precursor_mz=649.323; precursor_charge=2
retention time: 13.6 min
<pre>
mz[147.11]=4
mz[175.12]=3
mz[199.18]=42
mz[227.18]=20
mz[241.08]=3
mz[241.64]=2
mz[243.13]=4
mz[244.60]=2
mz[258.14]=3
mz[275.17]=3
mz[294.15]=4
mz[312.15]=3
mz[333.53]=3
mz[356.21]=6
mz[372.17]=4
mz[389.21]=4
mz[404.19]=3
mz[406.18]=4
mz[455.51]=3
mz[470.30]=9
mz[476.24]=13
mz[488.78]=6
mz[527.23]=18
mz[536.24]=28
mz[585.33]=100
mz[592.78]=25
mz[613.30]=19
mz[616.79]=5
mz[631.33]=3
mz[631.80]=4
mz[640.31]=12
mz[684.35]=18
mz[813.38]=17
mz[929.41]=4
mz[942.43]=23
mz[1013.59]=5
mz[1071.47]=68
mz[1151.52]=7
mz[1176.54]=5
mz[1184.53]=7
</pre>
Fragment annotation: 147.11 y1 | 199.18 a2 | 227.18 b2 | 243.13 internal LE | 258.14 y2-NH3 | 275.17 y2 | 356.21 b3 | 372.17 internal LEE | 389.21 y3 | 476.24 y4 | 527.23 y9-H2O^2+ | 536.24 y9^2+ | 592.78 y10^2+ | 613.30 y5 | 640.31 precursor-H2O^2+ | 684.35 y6 | 813.38 y7 | 942.43 y8 | 1071.47 y9 | 1151.52 b10
Peptide: LLEEEAHSNQK (confident)
Modified residues: none | Elemental formula: C54H88N16O21 | Matched intensity: 66% | Protein: Probable pre-mRNA-splicing factor ATP-dependent RNA helicase DEAH9 (At4g18465, F4JRJ6) | Organism: Arabidopsis thaliana | Precursor neutral mass: 1296.631 Da

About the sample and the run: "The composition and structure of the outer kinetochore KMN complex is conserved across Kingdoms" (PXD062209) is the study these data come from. Biological source: Arabidopsis thaliana. Recorded for this sample: material: cell suspension culture; extract: GSrhino affinity purification, on-bead digest. The proteins had been digested by trypsin. Mass spectrometer: Q Exactive.